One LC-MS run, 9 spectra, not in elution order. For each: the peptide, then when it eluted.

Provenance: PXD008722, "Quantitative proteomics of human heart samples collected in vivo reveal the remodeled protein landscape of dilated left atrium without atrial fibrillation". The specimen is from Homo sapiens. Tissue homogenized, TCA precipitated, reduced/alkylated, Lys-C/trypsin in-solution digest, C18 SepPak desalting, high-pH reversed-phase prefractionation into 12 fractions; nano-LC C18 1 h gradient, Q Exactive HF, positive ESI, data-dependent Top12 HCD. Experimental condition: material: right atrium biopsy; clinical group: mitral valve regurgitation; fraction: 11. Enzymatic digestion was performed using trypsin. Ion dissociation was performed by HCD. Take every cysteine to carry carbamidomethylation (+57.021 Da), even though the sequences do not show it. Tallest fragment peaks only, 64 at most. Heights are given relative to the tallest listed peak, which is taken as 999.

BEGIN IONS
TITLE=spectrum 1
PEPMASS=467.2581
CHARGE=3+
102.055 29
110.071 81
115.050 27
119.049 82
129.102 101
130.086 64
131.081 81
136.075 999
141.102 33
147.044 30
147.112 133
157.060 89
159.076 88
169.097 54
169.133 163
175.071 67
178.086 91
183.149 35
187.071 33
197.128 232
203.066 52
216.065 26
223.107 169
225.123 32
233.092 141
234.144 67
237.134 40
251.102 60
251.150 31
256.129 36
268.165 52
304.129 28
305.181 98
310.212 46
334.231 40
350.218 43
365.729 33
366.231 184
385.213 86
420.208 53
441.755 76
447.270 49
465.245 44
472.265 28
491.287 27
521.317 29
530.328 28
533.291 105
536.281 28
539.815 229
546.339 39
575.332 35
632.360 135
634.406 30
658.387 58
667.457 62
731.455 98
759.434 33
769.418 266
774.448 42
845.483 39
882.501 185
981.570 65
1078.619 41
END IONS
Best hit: YSAPVIHVLDASK 99%
Annotation: 147.112 (y1 +K), 234.144 (y2 +S), 305.181 (y3 +A), 420.208 (y4 +D), 533.291 (y5 +L), 632.360 (y6 +V), 769.418 (y7 +H), 385.213 (y7++), 882.501 (y8 +I), 441.755 (y8++), 981.570 (y9 +V), 491.287 (y9++), 1078.619 (y10 +P), 539.815 (y10++), 575.332 (y11++ +A), 251.102 (b2 +YS), 129.102 (y1-H2O), 130.086 (y1-NH3), 233.092 (b2-H2O), 304.129 (b3-H2O), 223.107 (a2), 131.081 (int SA-CO), 141.102 (int AP-CO), 159.076 (int SA), 169.097 (int AP), 169.133 (int PV-CO), 187.071 (int DA), 197.128 (int PV), 237.134 (int HV), 251.150 (int IH), 256.129 (int SAP), 268.165 (int APV), 310.212 (int PVI), 350.218 (int VIH), 447.270 (int PVIH), 465.245 (int HVLD), 546.339 (int PVIHV), 110.071 (immonium H), 136.075 (immonium Y)
Recorded at 38.7 min

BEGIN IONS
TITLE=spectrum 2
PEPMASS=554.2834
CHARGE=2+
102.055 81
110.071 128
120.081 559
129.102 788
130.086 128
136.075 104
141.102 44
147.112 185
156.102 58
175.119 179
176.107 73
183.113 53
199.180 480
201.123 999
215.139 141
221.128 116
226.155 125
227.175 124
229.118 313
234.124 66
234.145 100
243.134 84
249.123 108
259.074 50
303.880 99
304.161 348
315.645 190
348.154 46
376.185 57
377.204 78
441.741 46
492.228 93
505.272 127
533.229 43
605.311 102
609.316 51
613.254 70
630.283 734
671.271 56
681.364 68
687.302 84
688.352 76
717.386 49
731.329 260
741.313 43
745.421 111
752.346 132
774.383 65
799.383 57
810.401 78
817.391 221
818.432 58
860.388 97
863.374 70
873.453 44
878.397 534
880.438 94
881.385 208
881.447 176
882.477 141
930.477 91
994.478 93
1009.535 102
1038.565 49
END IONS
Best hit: LLEM(+15.99)LDTEK 99%
Annotation: 147.112 (y1 +K), 377.204 (y3 +TE), 492.228 (y4 +D), 605.311 (y5 +L), 752.346 (y6 +M(+15.99)), 881.385 (y7 +E), 994.478 (y8 +L), 227.175 (b2 +LL), 129.102 (y1-H2O), 130.086 (y1-NH3), 688.352 (y6-CH4SO), 817.391 (y7-CH4SO), 863.374 (y7-H2O), 930.477 (y8-CH4SO), 199.180 (a2), 102.055 (immonium E)
Another precursor seems to contribute: DIFTPNDER (2+), giving 175.119 (y1), 229.118 (b2), 304.161 (y2), 376.185 (b3), 533.229 (y4), 630.283 (y5), 731.329 (y6), 878.397 (y7)
Recorded at 29.0 min

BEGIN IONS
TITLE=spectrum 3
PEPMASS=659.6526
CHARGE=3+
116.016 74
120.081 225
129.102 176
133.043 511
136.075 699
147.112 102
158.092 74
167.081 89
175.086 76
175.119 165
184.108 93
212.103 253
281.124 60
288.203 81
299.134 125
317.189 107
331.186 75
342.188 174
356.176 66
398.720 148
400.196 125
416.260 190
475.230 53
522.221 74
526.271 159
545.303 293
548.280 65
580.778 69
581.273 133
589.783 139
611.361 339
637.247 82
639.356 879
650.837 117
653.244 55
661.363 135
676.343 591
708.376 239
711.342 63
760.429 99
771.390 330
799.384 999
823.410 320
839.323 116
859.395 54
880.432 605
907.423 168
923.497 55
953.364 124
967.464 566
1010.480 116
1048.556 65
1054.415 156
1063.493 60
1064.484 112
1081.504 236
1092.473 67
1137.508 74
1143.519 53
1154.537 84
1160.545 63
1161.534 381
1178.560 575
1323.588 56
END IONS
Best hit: NARPSICPNSGFMEQLR 99%
Annotation: 175.119 (y1 +R), 288.203 (y2 +L), 416.260 (y3 +Q), 545.303 (y4 +E), 676.343 (y5 +M), 823.410 (y6 +F), 880.432 (y7 +G), 967.464 (y8 +S), 1081.504 (y9 +N), 1178.560 (y10 +P), 589.783 (y10++), 342.188 (b3 +NAR), 526.271 (b5 +PS), 639.356 (b6 +I), 799.384 (b7 +C), 400.196 (b7++), 1010.480 (b9 +PN), 1154.537 (b11 +SG), 475.230 (y8-H2O++), 1063.493 (y9-H2O), 1064.484 (y9-NH3), 1160.545 (y10-H2O), 1161.534 (y10-NH3), 580.778 (y10-H2O++), 581.273 (y10-NH3++), 1137.508 (b11-NH3), 158.092 (a2), 611.361 (a6), 771.390 (a7), 184.108 (int PN-CO), 212.103 (int PN), 281.124 (int PNS-H2O), 299.134 (int PNS), 120.081 (immonium F), 133.043 (immonium C(cam))
Recorded at 40.7 min

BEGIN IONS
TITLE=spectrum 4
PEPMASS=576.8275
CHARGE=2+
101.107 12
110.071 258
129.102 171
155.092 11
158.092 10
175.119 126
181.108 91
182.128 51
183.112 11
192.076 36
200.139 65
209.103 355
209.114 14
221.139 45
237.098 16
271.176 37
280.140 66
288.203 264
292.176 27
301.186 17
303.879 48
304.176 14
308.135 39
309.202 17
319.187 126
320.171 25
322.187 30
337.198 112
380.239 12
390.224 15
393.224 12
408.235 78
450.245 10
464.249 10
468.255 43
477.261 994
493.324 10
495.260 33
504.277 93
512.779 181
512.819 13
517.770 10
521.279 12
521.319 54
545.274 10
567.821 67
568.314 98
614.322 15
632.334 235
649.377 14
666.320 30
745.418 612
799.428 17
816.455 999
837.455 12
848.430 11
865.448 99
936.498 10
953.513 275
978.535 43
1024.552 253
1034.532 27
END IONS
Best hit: KAHALQSELR 99%
Annotation: 175.119 (y1 +R), 288.203 (y2 +L), 504.277 (y4 +SE), 632.334 (y5 +Q), 745.418 (y6 +L), 816.455 (y7 +A), 953.513 (y8 +H), 477.261 (y8++), 1024.552 (y9 +A), 512.779 (y9++), 200.139 (b2 +KA), 337.198 (b3 +H), 408.235 (b4 +A), 521.319 (b5 +L), 649.377 (b6 +Q), 865.448 (b8 +SE), 978.535 (b9 +L), 158.092 (y1-NH3), 271.176 (y2-NH3), 614.322 (y5-H2O), 799.428 (y7-NH3), 468.255 (y8-H2O++), 182.128 (b2-H2O), 183.112 (b2-NH3), 319.187 (b3-H2O), 320.171 (b3-NH3), 390.224 (b4-H2O), 848.430 (b8-NH3), 101.107 (a1), 309.202 (a3), 380.239 (a4), 493.324 (a5), 837.455 (a8), 567.821 (prec-H2O++), 568.314 (prec-NH3++), 181.108 (int AH-CO), 209.103 (int AH), 280.140 (int AHA), 322.187 (int HAL), 393.224 (int AHAL), 450.245 (int HALQ), 110.071 (immonium H)
Recorded at 10.0 min

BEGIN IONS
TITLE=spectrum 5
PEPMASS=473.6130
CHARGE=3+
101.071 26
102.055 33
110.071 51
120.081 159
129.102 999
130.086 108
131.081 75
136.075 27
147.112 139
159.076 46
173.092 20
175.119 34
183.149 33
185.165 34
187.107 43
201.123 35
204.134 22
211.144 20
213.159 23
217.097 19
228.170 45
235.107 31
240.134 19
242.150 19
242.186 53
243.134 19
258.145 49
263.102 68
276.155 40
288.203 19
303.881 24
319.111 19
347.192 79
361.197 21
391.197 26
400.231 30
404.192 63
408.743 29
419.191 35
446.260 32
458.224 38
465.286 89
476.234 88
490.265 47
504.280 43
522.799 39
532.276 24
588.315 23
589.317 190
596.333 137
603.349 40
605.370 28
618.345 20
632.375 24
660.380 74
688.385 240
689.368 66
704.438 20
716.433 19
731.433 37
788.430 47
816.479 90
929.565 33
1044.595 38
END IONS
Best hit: VKFDLKVIEAEK 99%
Annotation: 147.112 (y1 +K), 276.155 (y2 +E), 347.192 (y3 +A), 476.234 (y4 +E), 589.317 (y5 +I), 688.385 (y6 +V), 816.479 (y7 +K), 408.743 (y7++), 929.565 (y8 +L), 465.286 (y8++), 1044.595 (y9 +D), 522.799 (y9++), 596.333 (y10++ +F), 660.380 (y11++ +K), 228.170 (b2 +VK), 490.265 (b4 +FD), 603.349 (b5 +L), 129.102 (y1-H2O), 130.086 (y1-NH3), 258.145 (y2-H2O), 458.224 (y4-H2O), 400.231 (y7-NH3++), 211.144 (b2-NH3), 185.165 (int VI-CO), 213.159 (int VI), 235.107 (int FD-CO), 242.186 (int LK), 243.134 (int IE), 263.102 (int FD), 391.197 (int KFD), 504.280 (int KFDL), 102.055 (immonium E), 120.081 (immonium F)
Recorded at 38.5 min

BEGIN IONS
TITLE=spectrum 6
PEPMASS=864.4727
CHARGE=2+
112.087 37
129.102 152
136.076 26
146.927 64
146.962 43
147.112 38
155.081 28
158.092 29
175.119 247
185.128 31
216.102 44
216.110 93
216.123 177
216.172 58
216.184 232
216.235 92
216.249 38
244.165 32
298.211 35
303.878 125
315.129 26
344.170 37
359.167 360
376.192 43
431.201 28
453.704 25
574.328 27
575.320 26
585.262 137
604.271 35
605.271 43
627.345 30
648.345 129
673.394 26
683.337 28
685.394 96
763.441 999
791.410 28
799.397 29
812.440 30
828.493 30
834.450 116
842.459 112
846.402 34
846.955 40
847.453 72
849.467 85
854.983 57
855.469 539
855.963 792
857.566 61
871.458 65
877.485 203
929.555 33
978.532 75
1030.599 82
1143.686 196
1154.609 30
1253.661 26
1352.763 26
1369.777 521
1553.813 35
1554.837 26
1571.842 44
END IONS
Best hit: SDRPELTGAKVVVSGGR 99%
Annotation: 175.119 (y1 +R), 376.192 (y4 +SGG), 574.328 (y6 +VV), 673.394 (y7 +V), 929.555 (y10 +GAK), 1030.599 (y11 +T), 1143.686 (y12 +L), 1369.777 (y14 +PE), 685.394 (y14++), 763.441 (y15++ +R), 359.167 (b3 +SDR), 585.262 (b5 +PE), 799.397 (b7 +LT), 1154.609 (b11), 1253.661 (b12 +V), 627.345 (b12++), 1352.763 (b13 +V), 1553.813 (b16 +SGG), 158.092 (y1-NH3), 812.440 (y16-NH3++), 855.469 (prec-H2O++), 855.963 (prec-NH3++), 298.211 (int VVV), 112.087 (immonium R-NH3)
Recorded at 24.3 min

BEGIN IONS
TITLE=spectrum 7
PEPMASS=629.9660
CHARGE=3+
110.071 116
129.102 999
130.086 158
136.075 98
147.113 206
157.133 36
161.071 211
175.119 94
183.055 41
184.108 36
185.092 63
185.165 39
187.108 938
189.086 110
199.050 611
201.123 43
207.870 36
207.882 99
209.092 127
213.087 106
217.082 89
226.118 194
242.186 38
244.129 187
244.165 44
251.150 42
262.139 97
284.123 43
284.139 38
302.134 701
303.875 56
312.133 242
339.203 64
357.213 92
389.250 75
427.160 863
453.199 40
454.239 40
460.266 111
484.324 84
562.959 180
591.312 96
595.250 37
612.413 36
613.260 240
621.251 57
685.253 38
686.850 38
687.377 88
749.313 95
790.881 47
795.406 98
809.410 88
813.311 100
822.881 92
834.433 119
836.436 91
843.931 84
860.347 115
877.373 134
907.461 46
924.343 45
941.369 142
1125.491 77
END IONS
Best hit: DKLDKYAIQQM(+15.99)M(+15.99)EDK 99%
Annotation: 147.113 (y1 +K), 262.139 (y2 +D), 685.253 (y5 +M(+15.99)M(+15.99)E), 813.311 (y6 +Q), 941.369 (y7 +Q), 1125.491 (y9 +AI), 822.881 (y13++), 244.129 (b2 +DK), 357.213 (b3 +L), 834.433 (b7), 129.102 (y1-H2O), 130.086 (y1-NH3), 621.251 (y5-CH4SO), 749.313 (y6-CH4SO), 877.373 (y7-CH4SO), 924.343 (y7-NH3), 790.881 (y13-CH4SO++), 226.118 (b2-H2O), 339.203 (b3-H2O), 136.075 (immonium Y)
Recorded at 20.8 min

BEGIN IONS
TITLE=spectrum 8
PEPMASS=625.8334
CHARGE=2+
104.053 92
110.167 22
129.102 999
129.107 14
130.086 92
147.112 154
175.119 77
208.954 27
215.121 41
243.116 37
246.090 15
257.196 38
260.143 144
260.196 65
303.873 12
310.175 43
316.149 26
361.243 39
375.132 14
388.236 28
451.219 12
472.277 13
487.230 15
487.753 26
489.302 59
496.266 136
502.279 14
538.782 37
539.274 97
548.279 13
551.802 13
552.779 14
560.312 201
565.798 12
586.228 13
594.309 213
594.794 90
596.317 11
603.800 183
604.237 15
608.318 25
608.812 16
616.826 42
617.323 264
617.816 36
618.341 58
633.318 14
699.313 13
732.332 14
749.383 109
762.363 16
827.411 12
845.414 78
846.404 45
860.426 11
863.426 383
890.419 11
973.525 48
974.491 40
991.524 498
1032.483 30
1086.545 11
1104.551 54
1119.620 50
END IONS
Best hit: MKKNMEQTIK 99%
Annotation: 147.112 (y1 +K), 260.196 (y2 +I), 361.243 (y3 +T), 489.302 (y4 +Q), 618.341 (y5 +E), 749.383 (y6 +M), 863.426 (y7 +N), 991.524 (y8 +K), 496.266 (y8++), 1119.620 (y9 +K), 560.312 (y9++), 260.143 (b2 +MK), 388.236 (b3 +K), 502.279 (b4 +N), 633.318 (b5 +M), 762.363 (b6 +E), 890.419 (b7 +Q), 1104.551 (b9 +TI), 552.779 (b9++), 129.102 (y1-H2O), 130.086 (y1-NH3), 472.277 (y4-NH3), 845.414 (y7-H2O), 846.404 (y7-NH3), 974.491 (y8-NH3), 487.753 (y8-NH3++), 551.802 (y9-NH3++), 243.116 (b2-NH3), 487.230 (b8-H2O++), 1086.545 (b9-H2O), 616.826 (prec-H2O++), 617.323 (prec-NH3++), 246.090 (int NM), 257.196 (int KK), 375.132 (int NME), 104.053 (immonium M)
Recorded at 8.7 min

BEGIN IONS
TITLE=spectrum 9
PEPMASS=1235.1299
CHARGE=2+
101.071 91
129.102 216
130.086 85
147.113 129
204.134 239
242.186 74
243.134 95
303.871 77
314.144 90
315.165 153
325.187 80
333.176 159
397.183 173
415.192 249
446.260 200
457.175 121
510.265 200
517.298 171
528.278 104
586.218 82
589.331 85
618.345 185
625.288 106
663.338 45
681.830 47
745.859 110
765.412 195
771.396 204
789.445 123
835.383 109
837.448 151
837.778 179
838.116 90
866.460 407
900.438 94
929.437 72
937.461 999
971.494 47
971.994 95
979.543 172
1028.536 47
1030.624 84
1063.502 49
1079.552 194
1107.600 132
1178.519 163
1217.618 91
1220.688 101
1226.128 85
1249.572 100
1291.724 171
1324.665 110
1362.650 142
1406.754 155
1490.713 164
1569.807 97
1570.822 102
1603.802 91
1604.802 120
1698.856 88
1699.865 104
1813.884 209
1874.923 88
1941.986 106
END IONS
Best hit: ANQTLKDEYDALQITFTALEGK 99%
Annotation: 147.113 (y1 +K), 204.134 (y2 +G), 333.176 (y3 +E), 446.260 (y4 +L), 517.298 (y5 +A), 618.345 (y6 +T), 765.412 (y7 +F), 866.460 (y8 +T), 979.543 (y9 +I), 1107.600 (y10 +Q), 1220.688 (y11 +L), 1291.724 (y12 +A), 1406.754 (y13 +D), 1569.807 (y14 +Y), 1698.856 (y15 +E), 1813.884 (y16 +D), 1941.986 (y17 +K), 971.494 (y17++), 314.144 (b3 +ANQ), 415.192 (b4 +T), 528.278 (b5 +L), 771.396 (b7 +KD), 900.438 (b8 +E), 1063.502 (b9 +Y), 1178.519 (b10 +D), 1249.572 (b11 +A), 625.288 (b11++), 1362.650 (b12 +L), 681.830 (b12++), 1490.713 (b13 +Q), 745.859 (b13++), 1603.802 (b14 +I), 129.102 (y1-H2O), 130.086 (y1-NH3), 315.165 (y3-H2O), 397.183 (b4-H2O), 510.265 (b5-H2O), 1226.128 (prec-H2O++), 242.186 (int LK), 243.134 (int LE), 101.071 (immonium Q), 971.994 (y17++ M+1), 1570.822 (y14 M+1), 1604.802 (b14 M+1), 1699.865 (y15 M+1)
Recorded at 56.3 min